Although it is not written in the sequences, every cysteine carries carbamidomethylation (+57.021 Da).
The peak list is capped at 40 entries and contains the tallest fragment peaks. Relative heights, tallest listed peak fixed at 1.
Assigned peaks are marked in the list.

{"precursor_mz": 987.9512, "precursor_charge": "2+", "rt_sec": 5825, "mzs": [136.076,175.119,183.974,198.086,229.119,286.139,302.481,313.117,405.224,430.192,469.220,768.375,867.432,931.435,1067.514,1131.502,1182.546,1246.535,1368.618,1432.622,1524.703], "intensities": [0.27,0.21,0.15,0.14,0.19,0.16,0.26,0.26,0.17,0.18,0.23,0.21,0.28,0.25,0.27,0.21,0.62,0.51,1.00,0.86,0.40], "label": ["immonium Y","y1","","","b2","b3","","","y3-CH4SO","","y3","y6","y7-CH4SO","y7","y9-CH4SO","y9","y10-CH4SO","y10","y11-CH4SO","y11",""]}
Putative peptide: LDGTGVWDAEYALDFM(+15.99)R
Estimated confidence: 0.99
Competing matches: none found
Modified residues: oxidation on M16; Intensity explained: 80%; Bonds covered: 9 of 16; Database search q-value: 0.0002; Measured neutral mass: 1973.888 Da; Stretches of unproven order: L1-D2, T4-V6, A9-E10, A12-D14, F15-M16

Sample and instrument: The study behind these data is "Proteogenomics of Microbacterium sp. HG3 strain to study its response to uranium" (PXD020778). The material is from Microbacterium sp. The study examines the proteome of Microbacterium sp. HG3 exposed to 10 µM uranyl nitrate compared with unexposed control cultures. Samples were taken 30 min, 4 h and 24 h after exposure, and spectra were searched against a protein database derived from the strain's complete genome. Experimental condition: strain: HG3. Digested with trypsin. Instrument: Q Exactive HF.